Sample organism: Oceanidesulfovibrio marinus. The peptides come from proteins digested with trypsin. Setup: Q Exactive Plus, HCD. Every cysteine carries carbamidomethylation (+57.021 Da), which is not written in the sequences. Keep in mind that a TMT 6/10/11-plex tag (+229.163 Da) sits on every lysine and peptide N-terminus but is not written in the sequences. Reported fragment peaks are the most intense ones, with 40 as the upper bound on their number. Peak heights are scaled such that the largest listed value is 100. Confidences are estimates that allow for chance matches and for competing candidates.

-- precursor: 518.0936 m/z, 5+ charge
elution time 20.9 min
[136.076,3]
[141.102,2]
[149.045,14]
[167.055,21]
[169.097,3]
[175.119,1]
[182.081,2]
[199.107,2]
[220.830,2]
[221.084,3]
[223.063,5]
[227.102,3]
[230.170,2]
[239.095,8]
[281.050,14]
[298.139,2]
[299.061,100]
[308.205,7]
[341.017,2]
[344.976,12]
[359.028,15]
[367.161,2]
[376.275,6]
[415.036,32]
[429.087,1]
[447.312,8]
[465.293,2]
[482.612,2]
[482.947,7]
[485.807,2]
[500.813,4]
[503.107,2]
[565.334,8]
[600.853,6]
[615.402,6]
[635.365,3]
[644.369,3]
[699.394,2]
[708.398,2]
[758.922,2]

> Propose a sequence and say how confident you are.
KAEAAAEASQTPEASAPAAK
ID confidence: 0.99

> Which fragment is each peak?
565.334 -> b7(2+) | 447.312 -> y2 | 308.205 -> y4(2+) | 376.275 -> y1 | 615.402 -> y4 | 600.853 -> b8(2+) | 500.813 -> b6(2+) | 644.369 -> b9(2+) | 635.365 -> b9-18(2+) | 465.293 -> b5(2+) | 708.398 -> b10(2+) | 699.394 -> b10-18(2+) | 758.922 -> b11(2+) | 230.170 -> whole tag

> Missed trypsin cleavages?
1 in total, after K1.

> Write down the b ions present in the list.
b5, b6, b7, b8, b9, b10 and b11.